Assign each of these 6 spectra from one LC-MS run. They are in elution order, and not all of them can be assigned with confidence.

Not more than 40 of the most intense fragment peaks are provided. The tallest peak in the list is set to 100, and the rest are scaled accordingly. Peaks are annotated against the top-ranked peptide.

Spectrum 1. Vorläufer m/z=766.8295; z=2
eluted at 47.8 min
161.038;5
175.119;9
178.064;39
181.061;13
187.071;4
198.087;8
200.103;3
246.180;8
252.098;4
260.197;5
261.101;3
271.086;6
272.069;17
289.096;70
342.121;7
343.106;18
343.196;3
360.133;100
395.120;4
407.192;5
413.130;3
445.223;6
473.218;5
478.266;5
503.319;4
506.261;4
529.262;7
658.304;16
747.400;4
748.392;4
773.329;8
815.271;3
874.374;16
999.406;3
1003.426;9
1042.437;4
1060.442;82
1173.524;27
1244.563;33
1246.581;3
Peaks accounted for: -
Proposed peptide: no reliable match

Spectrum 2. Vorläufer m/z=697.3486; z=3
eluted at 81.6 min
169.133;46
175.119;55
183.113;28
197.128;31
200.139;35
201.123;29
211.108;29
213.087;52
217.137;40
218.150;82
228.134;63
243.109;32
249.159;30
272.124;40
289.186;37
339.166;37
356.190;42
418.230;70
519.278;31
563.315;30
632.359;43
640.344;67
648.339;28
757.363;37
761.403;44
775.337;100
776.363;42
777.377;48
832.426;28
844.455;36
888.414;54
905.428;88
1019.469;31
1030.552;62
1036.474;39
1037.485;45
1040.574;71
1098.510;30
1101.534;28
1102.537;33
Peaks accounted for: -
Proposed peptide: unknown

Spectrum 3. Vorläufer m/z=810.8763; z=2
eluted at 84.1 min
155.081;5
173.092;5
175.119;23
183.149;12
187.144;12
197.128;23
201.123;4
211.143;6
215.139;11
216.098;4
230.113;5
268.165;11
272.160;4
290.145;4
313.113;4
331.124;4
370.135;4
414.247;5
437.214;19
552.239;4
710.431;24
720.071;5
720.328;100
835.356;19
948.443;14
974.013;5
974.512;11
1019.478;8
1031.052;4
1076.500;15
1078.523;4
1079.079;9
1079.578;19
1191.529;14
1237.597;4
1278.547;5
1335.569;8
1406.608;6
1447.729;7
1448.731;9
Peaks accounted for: -
Proposed peptide: no peptide assigned

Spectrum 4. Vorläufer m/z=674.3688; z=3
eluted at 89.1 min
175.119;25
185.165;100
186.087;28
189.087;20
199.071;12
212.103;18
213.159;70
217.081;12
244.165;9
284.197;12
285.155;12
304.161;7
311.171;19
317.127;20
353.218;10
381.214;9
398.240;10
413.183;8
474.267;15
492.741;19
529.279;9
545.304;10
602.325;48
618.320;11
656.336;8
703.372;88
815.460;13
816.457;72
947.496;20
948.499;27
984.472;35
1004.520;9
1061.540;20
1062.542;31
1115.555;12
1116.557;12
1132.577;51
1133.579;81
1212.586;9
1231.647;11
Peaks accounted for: -
Proposed peptide: not identified
Some peaks fit a peptide that may have been co-isolated: LVANMLTGAGIER (2+, m/z 672.87): y(1) (175.12), b(2) (213.16), b(3) (284.20), y(2) (304.16), b(4) (398.24), y(4) (474.27), b(5) (529.28), y(5) (545.30), y(6) (602.33), y(7) (703.37), y(8) (816.46), y(9) (947.50), y(10) (1061.54), y(11) (1132.58), y(12) (1231.65)

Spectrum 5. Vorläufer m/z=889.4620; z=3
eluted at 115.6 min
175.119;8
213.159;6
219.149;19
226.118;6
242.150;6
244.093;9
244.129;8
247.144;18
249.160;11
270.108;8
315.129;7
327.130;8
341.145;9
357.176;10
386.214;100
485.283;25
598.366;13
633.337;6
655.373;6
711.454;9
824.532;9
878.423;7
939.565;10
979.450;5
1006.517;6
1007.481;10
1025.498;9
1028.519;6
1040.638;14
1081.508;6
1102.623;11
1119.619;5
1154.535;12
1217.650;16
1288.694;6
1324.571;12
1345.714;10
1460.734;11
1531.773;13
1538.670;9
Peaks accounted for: y(10) (1040.64), y(13) 2+ +PGD (655.37), a(2) (249.16)
Proposed peptide: IYPGSGHVDFVGAGPGDPDLLTVAALK (possible, 60%); else other (possible, 40%)
Probably mixed in: VFADGADYDLLLVPGGR (2+, m/z 889.46): y(1) (175.12), b(2) (247.14), y(4) (386.21), y(5) (485.28), y(6) (598.37), y(7) (711.45), y(8) (824.53), y(9) (939.57), y(10) (1102.62), y(11) (1217.65), y(12) (1288.69), y(13) (1345.71), y(14) (1460.73), y(15) (1531.77)

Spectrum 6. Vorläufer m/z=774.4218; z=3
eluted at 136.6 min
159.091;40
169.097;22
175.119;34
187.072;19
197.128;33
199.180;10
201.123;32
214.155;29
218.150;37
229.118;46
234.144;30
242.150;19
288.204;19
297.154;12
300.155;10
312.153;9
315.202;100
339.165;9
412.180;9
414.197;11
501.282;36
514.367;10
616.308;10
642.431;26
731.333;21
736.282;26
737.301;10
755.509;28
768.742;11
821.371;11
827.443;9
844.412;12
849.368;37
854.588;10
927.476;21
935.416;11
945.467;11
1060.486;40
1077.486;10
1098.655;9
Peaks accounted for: y(1) +R (175.12), y(2) +I (288.20), y(4) +LL (514.37), y(5) +Q (642.43), y(6) +I (755.51), y(7) +V (854.59), y(9) +DE (1098.66), b(5) (414.20), precursor-NH3 3+ (768.74)
Proposed peptide: AAAEALGDDLPAQDEVIQLLIR (probable, 90%)
Backbone bonds with an ion: 8 of 21 | From protein: Peptidase, M50 family (SPO2714, Q5LPY2)
Probably mixed in: ISDM[Oxidation]SGELLDALDTLDDWPAK (3+, m/z 774.37): b(2) (201.12), y(2) (218.15), y(3) (315.20), y(4) (501.28), y(5) (616.31), y(6) (731.33), b(7) (736.28), b(8) (849.37), y(8) (945.47)

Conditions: The study covers Alteromonas macleodii and Ruegeria pomeroyi DSS-3. Cleaved with trypsin. The experiment used Orbitrap Fusion as its mass spectrometer.